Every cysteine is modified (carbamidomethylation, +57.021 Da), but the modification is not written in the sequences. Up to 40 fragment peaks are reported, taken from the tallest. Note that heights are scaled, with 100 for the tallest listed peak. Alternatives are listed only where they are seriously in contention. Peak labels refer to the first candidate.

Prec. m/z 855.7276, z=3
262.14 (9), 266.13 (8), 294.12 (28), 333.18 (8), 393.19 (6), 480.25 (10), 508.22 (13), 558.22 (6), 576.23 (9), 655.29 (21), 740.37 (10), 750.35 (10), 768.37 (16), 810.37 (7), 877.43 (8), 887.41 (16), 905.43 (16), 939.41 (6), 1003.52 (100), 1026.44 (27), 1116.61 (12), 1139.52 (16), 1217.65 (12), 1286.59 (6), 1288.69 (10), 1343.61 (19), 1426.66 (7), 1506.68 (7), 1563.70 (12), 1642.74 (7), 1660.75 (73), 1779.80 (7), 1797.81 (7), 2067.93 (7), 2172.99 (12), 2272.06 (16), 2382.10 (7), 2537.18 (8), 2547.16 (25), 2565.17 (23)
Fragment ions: y15 at 1660.75 | b2 at 294.12 | y9 at 1026.44 | prec at 2565.17 | b5 at 655.29 | y12 at 1343.61 | y10 at 1139.52 | b6 at 768.37 | y20 at 2272.06 | b7 at 905.43 | b7-H2O at 887.41 | b4 at 508.22 | y14 at 1563.70 | y19 at 2172.99 | y4 at 480.25 | b6-H2O at 750.35 | a6 at 740.37 | y2 at 262.14 | a2 at 266.13 | y3 at 333.18 | a7 at 877.43 | y21-H2O at 2382.10 | y13 at 1506.68 | b12 at 1426.66 | y15-H2O at 1642.74 | y7 at 810.37 | y16 at 1797.81 | y16-H2O at 1779.80 | b18-H2O at 2067.93 | b3 at 393.19 | y8 at 939.41 | y11 at 1286.59
Assignment: (fo)-HQVDFIHPGYGFLSENSEFADK
Probability: 85%
Close rivals: something else, probability 15%
Modifications: formylation on the N-terminus
Molecular formula: C117H161N29O37
Error: +0.1 ppm
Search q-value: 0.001
Protein's organism: Saccharomyces cerevisiae
Measured neutral mass: 2564.161 Da

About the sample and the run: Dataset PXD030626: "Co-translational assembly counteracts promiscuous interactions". Source organism: Saccharomyces cerevisiae. Conditions of this sample: material: affinity pull-down eluate. The proteins had been digested by trypsin. Measured on Orbitrap Fusion Lumos. The peak lists were processed by MaxQuant, which moves fragments of known charge to their 1+ m/z.